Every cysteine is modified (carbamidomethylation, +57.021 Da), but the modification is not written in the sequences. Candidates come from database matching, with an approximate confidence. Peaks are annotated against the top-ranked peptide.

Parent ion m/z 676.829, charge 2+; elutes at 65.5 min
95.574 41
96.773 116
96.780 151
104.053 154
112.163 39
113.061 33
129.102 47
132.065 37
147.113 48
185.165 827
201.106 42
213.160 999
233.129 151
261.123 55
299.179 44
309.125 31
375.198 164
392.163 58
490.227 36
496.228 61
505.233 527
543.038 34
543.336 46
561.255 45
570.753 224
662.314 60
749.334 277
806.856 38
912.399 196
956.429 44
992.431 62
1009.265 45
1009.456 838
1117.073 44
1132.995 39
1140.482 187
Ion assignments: 147.113 [y(1)], 375.198 [y(4)], 490.227 [y(5)], 561.255 [y(6)], 662.314 [y(7)], 749.334 [y(8)], 912.399 [y(9)], 1009.456 [y(10)], 505.233 [y(10)++], 1140.482 [y(11)], 570.753 [y(11)++], 213.160 [b(2)], 129.102 [y(1)-H2O], 992.431 [y(10)-NH3], 496.228 [y(10)-H2O++], 185.165 [a(2)], 233.129 [internal PY-CO], 261.123 [internal PY], 392.163 [internal MPY], 104.053 [imm(M)]
Peptide candidates:
1) VIMPYSTADGGNK | 0.99
Chemical formula: C58H93N15O20S | Calculated monoisotopic mass: 1351.6442 Da | Explained intensity: 86% | Bond coverage: 9 of 12 | Stretches of unproven order: V1-I2, G10-N12

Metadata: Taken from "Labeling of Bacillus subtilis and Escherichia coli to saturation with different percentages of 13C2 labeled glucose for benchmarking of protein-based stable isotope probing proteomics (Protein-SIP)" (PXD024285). Organisms in this study: Escherichia coli and Bacillus subtilis subsp. subtilis 6051-HGW. Experimental condition: strain: K12; material: cells; medium: M9 minimal medium with glucose; treatment: glucose-2-13C labeling; dose: 0% 13C2 glucose (natural abundance). Enzymatic digestion was performed using trypsin. How were the spectra acquired? On Q Exactive Plus, using HCD.